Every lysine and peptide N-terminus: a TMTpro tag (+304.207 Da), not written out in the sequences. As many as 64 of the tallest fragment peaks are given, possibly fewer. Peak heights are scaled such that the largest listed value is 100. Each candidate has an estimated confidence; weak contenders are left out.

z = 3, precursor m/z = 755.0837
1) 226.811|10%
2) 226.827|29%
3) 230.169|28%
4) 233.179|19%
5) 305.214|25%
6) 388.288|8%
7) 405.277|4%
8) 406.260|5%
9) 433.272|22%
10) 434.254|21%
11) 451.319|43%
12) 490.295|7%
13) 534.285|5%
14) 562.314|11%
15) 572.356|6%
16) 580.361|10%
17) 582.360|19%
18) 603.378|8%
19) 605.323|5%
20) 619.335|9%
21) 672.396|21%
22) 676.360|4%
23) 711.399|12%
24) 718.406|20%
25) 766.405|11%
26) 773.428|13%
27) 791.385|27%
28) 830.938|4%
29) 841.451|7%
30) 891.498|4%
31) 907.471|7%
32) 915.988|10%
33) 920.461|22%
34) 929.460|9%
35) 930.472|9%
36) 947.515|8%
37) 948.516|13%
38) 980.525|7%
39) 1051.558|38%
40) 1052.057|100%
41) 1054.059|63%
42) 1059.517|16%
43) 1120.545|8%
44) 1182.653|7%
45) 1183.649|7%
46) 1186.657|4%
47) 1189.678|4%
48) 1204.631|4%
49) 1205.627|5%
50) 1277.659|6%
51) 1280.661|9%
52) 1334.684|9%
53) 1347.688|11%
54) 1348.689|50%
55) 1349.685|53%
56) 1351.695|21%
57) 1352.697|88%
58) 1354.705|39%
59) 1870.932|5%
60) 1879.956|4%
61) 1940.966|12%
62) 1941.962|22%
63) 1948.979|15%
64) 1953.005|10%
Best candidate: QGLDSDAEKEMK [0.99]
Mods: only the fixed ones; Mass error: -2.4 ppm; Explained intensity: 23%; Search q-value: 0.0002; Observed mass: 2262.229 Da
What each peak is: intact tag = 305.214, a(1)+ = 405.277, b(1)+ = 433.272, y(1)+ = 451.319, b(2)+ = 490.295, y(4)++ = 572.356, y(2)+ = 582.360, b(3)+ = 603.378, y(6)++ = 672.396, y(3)+ = 711.399, b(4)+ = 718.406, y(8)++ = 773.428, y(9)++ = 830.938, b(10)++ = 841.451, y(11)-NH3++ = 907.471, y(11)++ = 915.988, b(6)+ = 920.461, b(8)+ = 1120.545

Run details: Cleaved with trypsin. Instrument: Orbitrap Fusion Lumos.